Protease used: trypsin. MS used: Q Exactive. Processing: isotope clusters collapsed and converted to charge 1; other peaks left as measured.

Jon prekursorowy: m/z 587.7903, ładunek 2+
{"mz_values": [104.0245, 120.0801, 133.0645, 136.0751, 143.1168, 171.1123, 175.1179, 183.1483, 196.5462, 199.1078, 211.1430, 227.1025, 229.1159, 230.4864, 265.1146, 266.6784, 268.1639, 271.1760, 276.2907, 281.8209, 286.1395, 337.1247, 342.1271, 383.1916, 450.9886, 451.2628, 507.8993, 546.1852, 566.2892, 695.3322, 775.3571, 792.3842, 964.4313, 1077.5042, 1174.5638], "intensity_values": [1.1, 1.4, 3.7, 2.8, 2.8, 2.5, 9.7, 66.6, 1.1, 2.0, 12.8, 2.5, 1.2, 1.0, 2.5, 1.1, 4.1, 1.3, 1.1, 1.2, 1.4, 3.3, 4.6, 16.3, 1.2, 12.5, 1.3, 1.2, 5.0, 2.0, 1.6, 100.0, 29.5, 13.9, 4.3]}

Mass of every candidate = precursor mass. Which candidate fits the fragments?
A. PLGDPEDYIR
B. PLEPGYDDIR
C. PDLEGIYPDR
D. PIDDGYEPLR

It's A: PLGDPEDYIR.

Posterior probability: 99%
Peak assignments:
imm. Y: 136.08
int. LG-28: 143.12
int. LG: 171.11
y1: 175.12
a2: 183.15
int. PE-28: 199.11
b2: 211.14
int. PE: 227.10
b3: 268.16
y2-17: 271.18
int. LGD: 286.14
int. DPE: 342.13
b4: 383.19
y3: 451.26
y4: 566.29
y5: 695.33
y6-17: 775.36
y6: 792.38
y8: 964.43
parent: 1174.56